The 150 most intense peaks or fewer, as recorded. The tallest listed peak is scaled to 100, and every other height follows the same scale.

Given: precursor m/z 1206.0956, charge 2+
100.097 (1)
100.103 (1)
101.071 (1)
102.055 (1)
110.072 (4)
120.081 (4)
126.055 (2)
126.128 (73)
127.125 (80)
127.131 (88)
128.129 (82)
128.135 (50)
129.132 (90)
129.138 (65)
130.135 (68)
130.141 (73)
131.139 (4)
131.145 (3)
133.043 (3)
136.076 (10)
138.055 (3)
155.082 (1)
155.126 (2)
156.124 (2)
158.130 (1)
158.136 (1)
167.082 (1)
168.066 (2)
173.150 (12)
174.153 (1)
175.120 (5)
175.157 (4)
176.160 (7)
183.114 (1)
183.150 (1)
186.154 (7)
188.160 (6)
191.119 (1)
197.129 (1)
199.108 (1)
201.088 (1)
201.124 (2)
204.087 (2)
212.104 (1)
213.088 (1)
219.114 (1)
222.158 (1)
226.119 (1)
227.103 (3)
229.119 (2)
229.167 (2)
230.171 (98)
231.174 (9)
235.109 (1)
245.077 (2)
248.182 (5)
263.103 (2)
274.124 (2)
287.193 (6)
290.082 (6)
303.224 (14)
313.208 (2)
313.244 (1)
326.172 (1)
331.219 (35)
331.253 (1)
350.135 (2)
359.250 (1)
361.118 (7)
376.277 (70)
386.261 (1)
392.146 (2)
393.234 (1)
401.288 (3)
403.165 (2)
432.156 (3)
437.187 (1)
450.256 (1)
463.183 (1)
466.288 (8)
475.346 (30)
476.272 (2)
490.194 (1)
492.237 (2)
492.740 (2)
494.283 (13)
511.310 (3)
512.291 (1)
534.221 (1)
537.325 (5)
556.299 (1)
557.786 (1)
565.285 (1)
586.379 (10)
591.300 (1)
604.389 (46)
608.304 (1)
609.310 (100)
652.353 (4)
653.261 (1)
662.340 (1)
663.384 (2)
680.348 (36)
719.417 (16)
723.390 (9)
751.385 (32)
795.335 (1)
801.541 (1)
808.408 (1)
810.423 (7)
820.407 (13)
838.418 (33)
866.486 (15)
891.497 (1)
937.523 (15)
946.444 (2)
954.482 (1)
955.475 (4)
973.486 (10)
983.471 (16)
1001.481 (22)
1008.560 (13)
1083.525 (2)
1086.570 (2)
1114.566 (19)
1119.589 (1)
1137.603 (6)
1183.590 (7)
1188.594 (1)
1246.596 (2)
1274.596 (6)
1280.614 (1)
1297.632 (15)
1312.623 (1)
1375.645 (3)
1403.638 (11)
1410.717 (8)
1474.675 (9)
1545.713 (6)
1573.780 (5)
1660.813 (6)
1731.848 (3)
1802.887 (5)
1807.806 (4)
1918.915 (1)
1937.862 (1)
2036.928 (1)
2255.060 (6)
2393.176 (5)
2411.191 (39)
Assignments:
102.055: imm(E)
120.081: imm(F)
126.128: reporter ion
127.125: reporter ion
127.131: reporter ion
128.129: reporter ion
128.135: reporter ion
129.132: reporter ion
129.138: reporter ion
130.135: reporter ion
130.141: reporter ion
131.139: reporter ion
131.145: reporter ion
133.043: imm(C(cam))
136.076: imm(Y)
191.119: int. AF-CO
201.088: int. EA
201.124: int. EV-CO
219.114: int. AF
229.119: int. EV
230.171: cleaved tag
231.174: cleaved tag isotope
235.109: int. FD-CO
245.077: int. DE
263.103: int. FD
274.124: int. IC(cam)
290.082: int. C(cam)E
303.224: a1
331.219: b1
350.135: int. YDA
359.250: y1-NH3
361.118: int. C(cam)EA
376.277: y1
392.146: int. FDE
403.165: int. IC(cam)E
432.156: int. C(cam)EAA
437.187: int. YIC(cam)
463.183: int. AFDE
466.288: a2
475.346: y2
476.272: b2-H2O
494.283: b2
586.379: y3-H2O
591.300: b3-H2O
604.389: y3
609.310: b3
652.353: a4
662.340: b4-H2O
680.348: b4
719.417: y4
723.390: a5
751.385: b5
810.423: a6
820.407: b6-H2O
838.418: b6
866.486: y5
937.523: y6
973.486: a7
983.471: b7-H2O
1001.481: b7
1008.560: y7
1086.570: a8
1114.566: b8
1119.589: y8-H2O
1137.603: y8
1246.596: a9
1274.596: b9
1280.614: y9-NH3
1297.632: y9
1375.645: a10
1403.638: b10
1410.717: y10
1474.675: b11
1545.713: b12
1573.780: y11
1660.813: y12
1731.848: y13
1802.887: y14
1807.806: b14
2411.191: precursor
Plausible peptides: {"(tmt)-TYDAASYIC(cam)EAAFDEVK(tmt)": "99%"}
Mods: a TMT 6/10/11-plex tag on the N-terminus, carbamidomethylation on C9 and a TMT 6/10/11-plex tag on K17; Elemental formula: C102[13C]8H165N21[15N]2O35S; Monoisotopic mass: 2410.1768 Da; Error: -0.1 ppm; Cleavages seen: 16 of 16; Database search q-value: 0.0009; From protein: Lamina-associated polypeptide 2, isoform alpha (TMPO, P42166); Position in protein: 621-637; Precursor neutral mass: 2410.177 Da

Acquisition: The sample originates from Homo sapiens. The sample: strain: iPSC line with NKX2-1 GFP and SFTPC tdTomato reporters; material: iPSC-derived alveolar epithelial type 2 cells; genotype: doxycycline-inducible KRAS G12D in AAVS1; extract: whole proteome; tmt mix: doxycycline vs vehicle. Protease for the digest: trypsin. Run on Q Exactive HF-X. Where isotope peaks gave a fragment's charge, it was converted to its singly charged m/z.